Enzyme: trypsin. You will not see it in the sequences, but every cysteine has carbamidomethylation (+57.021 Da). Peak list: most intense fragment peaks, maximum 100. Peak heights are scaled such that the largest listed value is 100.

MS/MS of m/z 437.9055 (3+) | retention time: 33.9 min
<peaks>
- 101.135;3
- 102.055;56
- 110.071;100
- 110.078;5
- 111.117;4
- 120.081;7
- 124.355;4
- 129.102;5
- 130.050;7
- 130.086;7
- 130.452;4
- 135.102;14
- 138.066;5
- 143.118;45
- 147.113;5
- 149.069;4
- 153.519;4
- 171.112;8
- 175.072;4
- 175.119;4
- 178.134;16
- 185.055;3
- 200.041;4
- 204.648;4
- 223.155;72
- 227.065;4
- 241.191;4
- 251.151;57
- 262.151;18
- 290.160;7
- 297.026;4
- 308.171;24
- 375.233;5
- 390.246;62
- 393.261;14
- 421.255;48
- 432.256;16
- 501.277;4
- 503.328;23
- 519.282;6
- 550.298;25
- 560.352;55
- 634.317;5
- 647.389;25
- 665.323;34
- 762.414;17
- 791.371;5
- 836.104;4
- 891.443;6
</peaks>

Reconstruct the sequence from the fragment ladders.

The precursor ion at m/z 437.9055 carries charge 3+, so its neutral mass is 1310.695 Da.

Take water plus a proton (19.018) as the start and read the y series from the C-terminus:
y1 147.113: +128.095 = K
y3 390.246: +243.133 = perhaps D + K, or R + S (order unknown)
y4 503.328: +113.082 = L/I
y5 560.352: +57.024 = G
y6 647.389: +87.037 = S
y7 762.414: +115.025 = D
y8 891.443: +129.029 = E
From the last y ion to the whole peptide (MH+): 420.26 = a stretch that the mass alone does not identify

b ladder, read from the N-terminal end, beginning with a proton (1.007):
b2 251.151: +250.144 = perhaps H + L/I (order unknown)
b3 308.171: +57.020 = G
b4 421.255: +113.084 = L/I
b5 550.298: +129.043 = E
b6 665.323: +115.025 = D

The steps fix (250.144 Da)GLEDSGL(243.133 Da)K, where a mass stands for residues that they leave open. L is written for L/I.

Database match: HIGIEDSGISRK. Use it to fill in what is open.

HI weighs 250.143, for the gap of 250.144.
SR weighs 243.133, for the gap of 243.133.
Its calculated mass is 1310.694 Da, and the precursor gives 1310.695.

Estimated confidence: 0.99
Annotated peaks:
y1	147.113
y3	390.246
y4	503.328
y5	560.352
y6	647.389
y7	762.414
y8	891.443
b2	251.151
b3	308.171
b4	421.255
b5	550.298
b6	665.323
y1-H2O	129.102
y1-NH3	130.086
b3-H2O	290.160
b8-H2O	791.371
a2	223.155
a4	393.261
int IG-CO	143.118
int IG	171.112
imm. E	102.055
imm. H	110.071